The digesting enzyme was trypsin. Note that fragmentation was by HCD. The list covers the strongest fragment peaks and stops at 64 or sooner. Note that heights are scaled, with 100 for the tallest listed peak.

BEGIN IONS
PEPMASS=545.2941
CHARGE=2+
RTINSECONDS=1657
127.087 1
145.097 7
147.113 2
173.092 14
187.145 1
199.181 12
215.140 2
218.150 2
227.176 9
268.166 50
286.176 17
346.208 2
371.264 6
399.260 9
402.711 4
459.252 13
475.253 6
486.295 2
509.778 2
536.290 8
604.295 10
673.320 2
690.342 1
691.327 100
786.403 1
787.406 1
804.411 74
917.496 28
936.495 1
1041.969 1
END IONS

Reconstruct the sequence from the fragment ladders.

The precursor ion at m/z 545.2941 carries charge 2+, so its neutral mass is 1088.574 Da.

The y series goes from the C-terminus, and its starting value is water plus a proton (19.018):
y1 147.113: +128.095 = K
y2 218.150: +71.037 = A
y3 346.208: +128.058 = Q
y4 475.253: +129.045 = a mass that would fit E
y5 604.295: +129.042 = E
y6 691.327: +87.032 = S
y7 804.411: +113.084 = L/I
y8 917.496: +113.085 = L/I
Intact peptide (MH+) less the final y ion: 172.08 = a gap, perhaps A + T

b ladder, starting at 1.007 for a proton, read from the N-terminus:
b2 173.092: +172.085 = a gap, perhaps A + T
b3 286.176: +113.084 = L/I
b4 399.260: +113.084 = L/I
b5 486.295: +87.035 = S

So far the sequence reads [172.085]LLSE[129.045]QAK, with masses in place of the unread parts. I and L are not distinguished.

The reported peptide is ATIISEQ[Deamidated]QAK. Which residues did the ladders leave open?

172.085 Da is AT, whose residues add up to 172.085.
129.045 Da is Q[Deamidated], whose residues add up to 129.043.
Total: 1088.571 Da calculated, 1088.574 Da from the precursor.

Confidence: high, 95%
Assigned peaks: a(2) (145.097); y(1) (147.113); b(2) (173.092); int. TI-CO (187.145); int. II-CO (199.181); int. TI (215.140); y(2) (218.150); int. II (227.176); b(3)-H2O (268.166); b(3) (286.176); y(3) (346.208); a(4) (371.264); b(4) (399.260); y(7)(2+) (402.711); y(8)(2+) (459.252); y(4) (475.253); b(5) (486.295); y(9)(2+) (509.778); p-H2O(2+) (536.290); y(5) (604.295); y(6)-H2O (673.320); y(6) (691.327); y(7)-H2O (786.403); y(7) (804.411); y(8) (917.496)